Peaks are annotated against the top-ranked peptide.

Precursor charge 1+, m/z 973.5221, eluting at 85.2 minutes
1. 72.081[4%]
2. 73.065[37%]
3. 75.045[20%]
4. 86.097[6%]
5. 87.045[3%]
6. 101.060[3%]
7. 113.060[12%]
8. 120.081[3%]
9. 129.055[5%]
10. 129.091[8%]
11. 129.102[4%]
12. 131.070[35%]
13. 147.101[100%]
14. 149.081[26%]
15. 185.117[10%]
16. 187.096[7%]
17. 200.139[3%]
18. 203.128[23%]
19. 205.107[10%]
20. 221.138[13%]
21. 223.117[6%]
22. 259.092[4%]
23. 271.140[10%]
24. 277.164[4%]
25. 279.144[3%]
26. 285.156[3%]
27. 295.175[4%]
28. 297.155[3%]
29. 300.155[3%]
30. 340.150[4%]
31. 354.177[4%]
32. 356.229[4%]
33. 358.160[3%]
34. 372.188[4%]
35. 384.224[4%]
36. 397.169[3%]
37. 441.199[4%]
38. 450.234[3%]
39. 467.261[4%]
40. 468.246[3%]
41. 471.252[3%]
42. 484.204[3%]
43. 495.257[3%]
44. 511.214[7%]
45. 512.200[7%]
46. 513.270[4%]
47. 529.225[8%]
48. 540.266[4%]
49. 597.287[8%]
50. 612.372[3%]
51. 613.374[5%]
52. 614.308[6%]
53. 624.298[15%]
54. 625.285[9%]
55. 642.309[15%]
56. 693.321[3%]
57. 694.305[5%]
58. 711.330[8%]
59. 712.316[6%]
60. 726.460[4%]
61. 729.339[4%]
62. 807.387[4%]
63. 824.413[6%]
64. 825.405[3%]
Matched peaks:
72.081,immonium V
86.097,immonium L/I
259.092,b2
358.160,b3
397.169,b4-H2O
511.214,b5-H2O
512.200,b5-NH3
529.225,b5
624.298,b6-H2O
625.285,b6-NH3
642.309,b6
711.330,b7-H2O
712.316,b7-NH3
729.339,b7
824.413,b8-H2O
825.405,b8-NH3
Match: EEVGNISIL (0.99)
Modified residues: none | Elemental formula: C42H72N10O16 | Error: +2.1 ppm | Explained intensity: 20% | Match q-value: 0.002 | Protein: Double-strand-break repair protein rad21 homolog (RAD21, O60216) | Residues: 147-155 | Precursor neutral mass: 972.515 Da

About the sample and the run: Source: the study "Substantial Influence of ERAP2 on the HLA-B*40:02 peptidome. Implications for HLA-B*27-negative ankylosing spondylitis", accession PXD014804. organism=Homo sapiens. Sample conditions: strain: HMy2.C1R transfected with HLA-B*40:02; material: B lymphoblastoid cells; extract: HLA class I-bound peptides (W6/32 immunoaffinity, acid elution). No protease was added before measurement. Acquired on Q Exactive with HCD.